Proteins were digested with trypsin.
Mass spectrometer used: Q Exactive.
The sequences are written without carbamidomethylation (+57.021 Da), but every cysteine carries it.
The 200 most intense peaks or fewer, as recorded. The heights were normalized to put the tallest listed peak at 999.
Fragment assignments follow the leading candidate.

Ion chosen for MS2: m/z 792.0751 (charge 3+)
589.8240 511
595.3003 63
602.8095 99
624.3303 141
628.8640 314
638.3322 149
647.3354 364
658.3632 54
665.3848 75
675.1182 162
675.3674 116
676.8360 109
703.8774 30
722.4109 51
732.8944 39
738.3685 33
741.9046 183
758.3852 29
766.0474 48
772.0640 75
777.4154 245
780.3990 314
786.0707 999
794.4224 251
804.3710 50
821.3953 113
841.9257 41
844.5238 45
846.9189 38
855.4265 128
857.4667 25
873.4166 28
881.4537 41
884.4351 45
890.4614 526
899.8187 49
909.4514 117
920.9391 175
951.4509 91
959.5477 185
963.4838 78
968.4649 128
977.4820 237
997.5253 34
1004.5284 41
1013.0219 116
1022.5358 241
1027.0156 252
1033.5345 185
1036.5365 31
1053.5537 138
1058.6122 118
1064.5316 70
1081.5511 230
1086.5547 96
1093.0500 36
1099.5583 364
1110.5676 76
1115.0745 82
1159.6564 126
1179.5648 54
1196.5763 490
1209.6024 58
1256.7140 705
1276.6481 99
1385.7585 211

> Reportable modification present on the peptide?
Yes, deamidation on N9.

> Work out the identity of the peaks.
y5 (665.3848); y6 +E (794.4224); y7 +D (909.4514); y8 +L (1022.5358); y9++ +R (589.8240); y10++ +N[Deamidated] (647.3354); y11++ +L (703.8774); y12++ +F (777.4154); y13++ +E (841.9257); y14++ +P (890.4614); b4 (595.3003); b6 +PE (821.3953); b7 +F (968.4649); b8 +L (1081.5511); b9 +N[Deamidated] (1196.5763); b10++ +R (676.8360); b13++ +LDE (855.4265); b14++ +M (920.9391); b15++ +I (977.4820); b16++ +V (1027.0156); y8-H2O (1004.5284); y10-NH3 (1276.6481); y10-H2O++ (638.3322); y14-H2O++ (881.4537); y16-NH3++ (1033.5345); b6-NH3 (804.3710); b8-NH3 (1064.5316); a8 (1053.5537); parent-H2O+++ (786.0707); internal PEFLN[Deamidated]R (758.3852)

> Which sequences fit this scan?
QYFRPEFLN[Deamidated]RLDEMIVFR
Confidence: 99%
Other candidates: n/a